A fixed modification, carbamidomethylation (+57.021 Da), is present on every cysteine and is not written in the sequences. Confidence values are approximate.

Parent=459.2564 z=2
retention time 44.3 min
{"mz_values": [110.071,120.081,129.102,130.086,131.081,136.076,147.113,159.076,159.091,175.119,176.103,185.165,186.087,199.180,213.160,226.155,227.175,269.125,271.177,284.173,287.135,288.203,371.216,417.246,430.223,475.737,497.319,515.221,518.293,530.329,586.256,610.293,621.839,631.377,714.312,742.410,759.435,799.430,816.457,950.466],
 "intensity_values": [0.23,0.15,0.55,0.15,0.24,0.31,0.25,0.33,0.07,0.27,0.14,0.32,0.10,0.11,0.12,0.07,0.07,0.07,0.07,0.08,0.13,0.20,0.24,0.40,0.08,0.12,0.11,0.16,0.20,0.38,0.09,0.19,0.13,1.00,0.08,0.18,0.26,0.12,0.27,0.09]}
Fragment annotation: 131.081: a2, 159.076: b2, 186.087: GQ internal, 269.125: b3-18, 271.177: y2-17, 287.135: b3, 288.203: y2, 371.216: y6-18^2+, 417.246: y3, 530.329: y4, 631.377: y5, 742.410: y6-17, 759.435: y6, 799.430: y7-17, 816.457: y7
Ranked matches:
1) TGQTIERI - 0.99
Calculated monoisotopic mass: 916.4978 Da | Error: +0.5 ppm | Observed mass: 916.498 Da | Peptide ends: one end was not made by the enzyme | Order not fixed by the main ion series: R7-I8

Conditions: The peptides come from proteins digested with trypsin. Instrument: Orbitrap Exploris 480 (fragmentation by HCD).